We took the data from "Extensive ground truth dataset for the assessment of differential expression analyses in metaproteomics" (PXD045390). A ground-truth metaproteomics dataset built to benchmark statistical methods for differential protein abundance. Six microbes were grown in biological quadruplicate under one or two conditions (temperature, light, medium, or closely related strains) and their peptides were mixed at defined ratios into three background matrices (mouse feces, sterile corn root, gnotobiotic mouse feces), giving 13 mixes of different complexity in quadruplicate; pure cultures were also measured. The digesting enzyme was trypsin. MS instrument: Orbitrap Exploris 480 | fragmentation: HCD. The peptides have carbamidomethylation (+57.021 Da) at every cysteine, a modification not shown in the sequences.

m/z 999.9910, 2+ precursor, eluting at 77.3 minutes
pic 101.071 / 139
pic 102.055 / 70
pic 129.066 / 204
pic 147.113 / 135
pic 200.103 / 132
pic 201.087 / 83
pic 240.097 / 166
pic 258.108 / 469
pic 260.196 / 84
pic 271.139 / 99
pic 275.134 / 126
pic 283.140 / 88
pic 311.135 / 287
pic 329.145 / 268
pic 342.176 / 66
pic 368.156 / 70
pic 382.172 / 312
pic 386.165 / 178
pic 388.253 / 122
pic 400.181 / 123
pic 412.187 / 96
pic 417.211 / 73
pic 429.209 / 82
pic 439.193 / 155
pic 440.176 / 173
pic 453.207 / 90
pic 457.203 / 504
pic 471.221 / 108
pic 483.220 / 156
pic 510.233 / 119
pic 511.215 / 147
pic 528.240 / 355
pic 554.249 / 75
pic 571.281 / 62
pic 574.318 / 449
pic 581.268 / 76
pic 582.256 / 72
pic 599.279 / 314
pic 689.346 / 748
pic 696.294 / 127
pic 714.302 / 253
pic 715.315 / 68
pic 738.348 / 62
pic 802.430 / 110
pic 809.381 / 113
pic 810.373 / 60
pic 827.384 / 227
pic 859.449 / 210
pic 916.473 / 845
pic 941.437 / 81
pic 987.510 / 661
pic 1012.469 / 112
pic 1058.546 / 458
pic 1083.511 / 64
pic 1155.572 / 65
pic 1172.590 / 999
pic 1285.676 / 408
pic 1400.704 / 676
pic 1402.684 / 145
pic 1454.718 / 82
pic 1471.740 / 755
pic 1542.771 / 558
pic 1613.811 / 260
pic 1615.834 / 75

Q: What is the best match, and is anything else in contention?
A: GAEQAAADINAAGGIN(+0.98)GEQIK (confidence 0.99)

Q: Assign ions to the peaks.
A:
147.113 → y1 +K
260.196 → y2 +I
388.253 → y3 +Q
574.318 → y5 +GE
689.346 → y6 +N(+0.98)
802.430 → y7 +I
859.449 → y8 +G
916.473 → y9 +G
987.510 → y10 +A
1058.546 → y11 +A
1172.590 → y12 +N
1285.676 → y13 +I
1400.704 → y14 +D
1471.740 → y15 +A
1542.771 → y16 +A
1613.811 → y17 +A
129.066 → b2 +GA
258.108 → b3 +E
386.165 → b4 +Q
457.203 → b5 +A
528.240 → b6 +A
599.279 → b7 +A
714.302 → b8 +D
827.384 → b9 +I
941.437 → b10 +N
1012.469 → b11 +A
1083.511 → b12 +A
1155.572 → y12-NH3
1454.718 → y15-NH3
240.097 → b3-H2O
368.156 → b4-H2O
439.193 → b5-H2O
440.176 → b5-NH3
510.233 → b6-H2O
511.215 → b6-NH3
581.268 → b7-H2O
582.256 → b7-NH3
696.294 → b8-H2O
809.381 → b9-H2O
101.071 → a2
429.209 → a5
571.281 → a7
200.103 → internal QA
201.087 → internal AE
271.139 → internal QAA
311.135 → internal AEQ-H2O
329.145 → internal AEQ
342.176 → internal QAAA
400.181 → internal AEQA
102.055 → E immonium

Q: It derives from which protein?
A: Solute-binding component of a broad range amino acid ABC transporter (BraC, Q1MCU5, Rhizobium johnstonii), residues 47 to 67 (shared; other genes: 9).